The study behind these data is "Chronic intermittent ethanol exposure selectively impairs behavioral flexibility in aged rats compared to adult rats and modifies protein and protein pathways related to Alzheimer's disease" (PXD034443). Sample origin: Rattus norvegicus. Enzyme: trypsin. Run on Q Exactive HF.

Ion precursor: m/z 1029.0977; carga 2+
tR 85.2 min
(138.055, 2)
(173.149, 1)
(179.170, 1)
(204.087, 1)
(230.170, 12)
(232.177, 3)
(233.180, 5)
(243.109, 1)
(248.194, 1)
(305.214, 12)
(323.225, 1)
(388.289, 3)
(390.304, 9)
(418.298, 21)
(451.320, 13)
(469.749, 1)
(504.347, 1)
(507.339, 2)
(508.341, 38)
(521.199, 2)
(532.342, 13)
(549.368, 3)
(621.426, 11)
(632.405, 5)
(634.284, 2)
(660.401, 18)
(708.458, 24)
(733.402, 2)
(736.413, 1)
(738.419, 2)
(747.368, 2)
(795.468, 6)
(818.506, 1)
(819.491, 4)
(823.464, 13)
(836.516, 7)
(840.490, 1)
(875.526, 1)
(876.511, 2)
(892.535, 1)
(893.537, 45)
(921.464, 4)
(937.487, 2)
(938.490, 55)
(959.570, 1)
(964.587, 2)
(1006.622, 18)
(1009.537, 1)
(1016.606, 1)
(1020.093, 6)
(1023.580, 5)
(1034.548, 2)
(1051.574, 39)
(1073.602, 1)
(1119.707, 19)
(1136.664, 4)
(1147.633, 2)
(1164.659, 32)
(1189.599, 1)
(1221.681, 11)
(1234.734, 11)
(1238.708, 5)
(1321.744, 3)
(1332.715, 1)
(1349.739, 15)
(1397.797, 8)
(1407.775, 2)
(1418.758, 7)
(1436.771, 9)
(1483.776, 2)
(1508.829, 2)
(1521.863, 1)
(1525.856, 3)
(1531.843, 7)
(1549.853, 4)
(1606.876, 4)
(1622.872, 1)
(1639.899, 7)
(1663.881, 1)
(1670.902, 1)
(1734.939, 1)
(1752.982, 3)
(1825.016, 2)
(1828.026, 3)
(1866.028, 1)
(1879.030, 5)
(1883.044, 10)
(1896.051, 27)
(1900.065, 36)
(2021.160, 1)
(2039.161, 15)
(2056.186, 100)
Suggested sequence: (tmtpro)-LNQYDLLGQSIGK(tmtpro), 99%
Modifications: a TMTpro tag on the N-terminus and a TMTpro tag on K13; Formula: C80[13C]14H155N19[15N]4O27; Theoretical neutral mass: 2056.1814 Da; Mass error: -0.3 ppm; Matched intensity: 66%; Bonds covered: 12 of 12; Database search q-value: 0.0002; Protein: Gamma-aminobutyric acid receptor subunit alpha-2 (Gabra2, P23576); Residues: 215-227; Order taken from the database: none
Marked peaks:
451.320: y1+
508.341: y2+
621.426: y3+
708.458: y4+
836.516: y5+
893.537: y6+
1006.622: y7+
1119.707: y8+
1234.734: y9+
1397.797: y10+
1525.856: y11+
1639.899: y12+
418.298: b1+
532.342: b2+
660.401: b3+
823.464: b4+
938.490: b5+
1051.574: b6+
1164.659: b7+
1221.681: b8+
1349.739: b9+
1436.771: b10+
1549.853: b11+
1606.876: b12+
818.506: y5-H2O+
819.491: y5-NH3+
875.526: y6-H2O+
876.511: y6-NH3+
1508.829: y11-NH3+
1622.872: y12-NH3+
921.464: b5-NH3+
1034.548: b6-NH3+
1147.633: b7-NH3+
1332.715: b9-NH3+
1418.758: b10-H2O+
1531.843: b11-H2O+
390.304: a1+
504.347: a2+
632.405: a3+
795.468: a4+
1023.580: a6+
1136.664: a7+
1321.744: a9+
1521.863: a11+
1020.093: prec-H2O++
243.109: int. NQ
521.199: int. NQYD
305.214: whole tag